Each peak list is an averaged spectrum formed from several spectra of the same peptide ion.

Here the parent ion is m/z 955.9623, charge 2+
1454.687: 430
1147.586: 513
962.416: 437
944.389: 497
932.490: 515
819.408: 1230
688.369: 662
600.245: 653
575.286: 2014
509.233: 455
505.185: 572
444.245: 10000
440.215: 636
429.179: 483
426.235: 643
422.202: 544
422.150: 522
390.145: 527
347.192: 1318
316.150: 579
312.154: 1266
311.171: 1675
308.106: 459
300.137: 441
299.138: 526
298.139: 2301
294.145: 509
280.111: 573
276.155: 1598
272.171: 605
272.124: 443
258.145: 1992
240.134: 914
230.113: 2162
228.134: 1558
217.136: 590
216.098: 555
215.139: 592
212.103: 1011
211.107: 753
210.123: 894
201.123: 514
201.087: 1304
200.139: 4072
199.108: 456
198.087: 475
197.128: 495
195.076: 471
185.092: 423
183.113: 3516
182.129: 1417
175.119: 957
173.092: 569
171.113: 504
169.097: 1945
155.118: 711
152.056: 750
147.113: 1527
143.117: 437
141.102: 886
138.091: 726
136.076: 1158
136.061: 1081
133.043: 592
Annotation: 147.11 is y(1), 276.16 is y(2), 347.19 is y(3), 444.25 is y(4), 575.29 is y(5), 688.37 is y(6), 819.41 is y(7), 932.49 is y(8), 1147.59 is y(10), 1454.69 is y(12), 228.13 is b(2), 258.15 is y(2)-18, 426.24 is y(4)-18, 210.12 is b(2)-18, 211.11 is b(2)-17, 311.17 is b(3)-18, 312.15 is b(3)-17, 440.22 is b(4)-17, 600.25 is b(5)-17, 200.14 is a(2), 141.10 is PA-28 internal, 169.10 is PA internal, 173.09 is AE-28 internal, 183.11 is VT-18 internal, 197.13 is TI-18 internal, 198.09 is NT-18 internal, 201.09 is AE internal, 201.12 is VT internal, 212.10 is TQ-18 internal, 215.14 is TI internal, 216.10 is NT internal, 230.11 is TQ internal, 280.11 is C[+57.0215]F-28 internal, 298.14 is PAE internal, 300.14 is MPA internal, 308.11 is C[+57.0215]F internal, 390.15 is TQC[+57.0215] internal, 422.15 is C[+57.0215]FN internal, 429.18 is MPAE internal, 133.04 is immonium C(cam), 299.14 is PAE internal iso1
Candidate sequences:
  QVTQC[+57.0215]FNTIMLMPAEK (99%)
Modifications: carbamidomethylation on C5
Chemical formula: C82H135N21O25S3
Calculated monoisotopic mass: 1909.9100 Da
Bonds covered: 11 of 15
Residues the ladder does not order: Q1-V2, T3-Q4, C5-F6, N7-T8

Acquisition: The sample comes from Escherichia coli. The fragments were produced by HCD.